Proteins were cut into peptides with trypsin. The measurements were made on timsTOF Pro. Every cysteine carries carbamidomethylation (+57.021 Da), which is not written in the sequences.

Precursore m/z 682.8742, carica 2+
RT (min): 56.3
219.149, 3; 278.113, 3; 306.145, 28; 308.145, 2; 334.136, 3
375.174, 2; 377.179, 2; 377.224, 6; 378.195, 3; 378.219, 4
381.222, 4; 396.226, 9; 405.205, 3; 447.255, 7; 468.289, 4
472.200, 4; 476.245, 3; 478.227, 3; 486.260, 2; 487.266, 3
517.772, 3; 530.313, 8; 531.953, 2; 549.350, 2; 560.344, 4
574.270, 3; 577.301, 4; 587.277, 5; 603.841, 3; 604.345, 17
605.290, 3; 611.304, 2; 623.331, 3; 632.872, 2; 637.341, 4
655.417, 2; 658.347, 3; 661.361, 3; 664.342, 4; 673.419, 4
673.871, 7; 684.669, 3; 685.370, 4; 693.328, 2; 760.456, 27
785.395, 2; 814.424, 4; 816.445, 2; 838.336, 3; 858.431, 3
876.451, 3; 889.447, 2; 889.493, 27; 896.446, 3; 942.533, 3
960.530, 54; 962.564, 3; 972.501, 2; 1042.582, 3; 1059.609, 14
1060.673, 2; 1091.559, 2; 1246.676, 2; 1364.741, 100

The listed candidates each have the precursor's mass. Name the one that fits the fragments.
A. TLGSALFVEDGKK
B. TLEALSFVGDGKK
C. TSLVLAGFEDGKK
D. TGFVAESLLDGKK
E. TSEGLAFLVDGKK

The answer is D, TGFVAESLLDGKK. Matched b and y ions: 1 for A, 1 for B, 1 for C, 13 for D and 1 for E.

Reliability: 99%
Peak identities: 306.145: b3, 405.205: b4, 447.255: y4, 476.245: b5, 530.313: y10++, 560.344: y5, 587.277: b6-H2O, 603.841: y11++, 605.290: b6, 655.417: y6-H2O, 673.419: y6, 673.871: precursor-H2O++, 760.456: y7, 889.493: y8, 942.533: y9-H2O, 960.530: y9, 1042.582: y10-NH3, 1059.609: y10, 1246.676: y12-NH3, 1364.741: precursor